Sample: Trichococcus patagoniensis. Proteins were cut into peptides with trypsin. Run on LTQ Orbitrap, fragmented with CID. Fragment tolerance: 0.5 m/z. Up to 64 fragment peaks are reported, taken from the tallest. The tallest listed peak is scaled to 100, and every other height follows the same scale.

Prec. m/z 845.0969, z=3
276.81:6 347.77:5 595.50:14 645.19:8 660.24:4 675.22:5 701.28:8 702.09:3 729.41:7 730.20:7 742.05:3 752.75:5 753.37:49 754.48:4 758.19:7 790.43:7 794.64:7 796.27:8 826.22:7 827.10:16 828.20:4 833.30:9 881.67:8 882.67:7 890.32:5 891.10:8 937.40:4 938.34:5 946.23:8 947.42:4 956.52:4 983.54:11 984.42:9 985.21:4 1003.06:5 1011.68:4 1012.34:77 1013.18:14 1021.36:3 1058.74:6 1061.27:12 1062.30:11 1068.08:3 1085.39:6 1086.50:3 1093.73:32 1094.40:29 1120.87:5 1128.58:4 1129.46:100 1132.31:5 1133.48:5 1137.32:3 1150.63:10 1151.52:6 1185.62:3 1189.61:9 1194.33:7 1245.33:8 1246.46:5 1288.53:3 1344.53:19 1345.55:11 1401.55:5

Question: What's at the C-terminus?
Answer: K, that is, lysine.

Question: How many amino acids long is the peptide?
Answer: It has 22 residues.

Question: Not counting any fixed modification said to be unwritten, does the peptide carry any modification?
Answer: No modifications to list.

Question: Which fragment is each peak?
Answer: 660.24 (y6), 946.23 (y9 +GND), 1061.27 (y10 +D), 1189.61 (y11 +K), 595.50 (y11++), 1288.53 (y12 +V), 645.19 (y12++), 1401.55 (y13 +L), 701.28 (y13++), 826.22 (y15++ +HI), 890.32 (y16++ +Q), 983.54 (y17++ +W), 1012.34 (y18++ +G), 1129.46 (y20++ +AY), 753.37 (y20+++), 276.81 (b2 +FE), 1132.31 (b9), 1245.33 (b10 +L), 1344.53 (b11 +V), 937.40 (b16++), 1094.40 (b19++ +LEA), 1150.63 (b20++ +I), 796.27 (y21+++ or b21+++), 947.42 (y9 M+1), 1062.30 (y10 M+1), 1133.48 (b9 M+1), 1246.46 (b10 M+1), 1345.55 (b11 M+1)

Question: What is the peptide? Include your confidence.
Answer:
1. FEAYGWQHILVKDGNDLEAISK (near certain)

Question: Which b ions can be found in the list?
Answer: b2, b9, b10, b11, b16, b19 and b20.

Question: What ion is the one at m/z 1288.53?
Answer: Identity of m/z 1288.53: y12 - the last 12 residues (VKDGNDLEAISK), charge 1+.

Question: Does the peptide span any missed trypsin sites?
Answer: Missed cleavages: 1; C-terminal to K12.

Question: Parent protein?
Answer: Transketolase (C8U37_11523, A0A2T5IGH8), residues 210 to 231; number of other genes with the same peptide: 2.